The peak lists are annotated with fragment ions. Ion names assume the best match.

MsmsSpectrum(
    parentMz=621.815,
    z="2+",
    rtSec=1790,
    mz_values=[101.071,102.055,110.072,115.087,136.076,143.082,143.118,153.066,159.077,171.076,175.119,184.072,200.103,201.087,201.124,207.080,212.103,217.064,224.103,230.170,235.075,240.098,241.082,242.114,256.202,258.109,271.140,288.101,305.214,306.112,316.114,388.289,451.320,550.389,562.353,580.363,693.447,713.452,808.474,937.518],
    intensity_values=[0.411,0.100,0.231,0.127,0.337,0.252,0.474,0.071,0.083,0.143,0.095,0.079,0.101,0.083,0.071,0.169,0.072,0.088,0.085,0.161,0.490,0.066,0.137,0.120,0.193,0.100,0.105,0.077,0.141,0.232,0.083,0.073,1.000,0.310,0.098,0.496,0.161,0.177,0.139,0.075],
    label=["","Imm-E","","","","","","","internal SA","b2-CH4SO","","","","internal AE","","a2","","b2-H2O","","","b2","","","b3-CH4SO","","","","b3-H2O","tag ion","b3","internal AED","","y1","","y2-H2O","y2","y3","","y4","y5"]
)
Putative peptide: M[+15.9949]SAEDIEK[+304.2071]
Assignment confidence: firm
PTMs: oxidation on M1 and a TMTpro tag on K8
Share of listed intensity explained: 50%
Cleavages seen: 6 of 7
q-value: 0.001

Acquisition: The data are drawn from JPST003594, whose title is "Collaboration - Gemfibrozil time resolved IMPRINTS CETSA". The specimen is from Homo sapiens. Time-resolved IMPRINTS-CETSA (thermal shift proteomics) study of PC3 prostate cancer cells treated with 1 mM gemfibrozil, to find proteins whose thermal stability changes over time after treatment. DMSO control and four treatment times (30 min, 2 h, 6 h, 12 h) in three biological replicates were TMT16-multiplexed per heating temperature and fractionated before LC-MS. Sample details: strain: PC3; fraction: 17. Digestion: trypsin. Mass spectrometer Q Exactive, fragmentation HCD.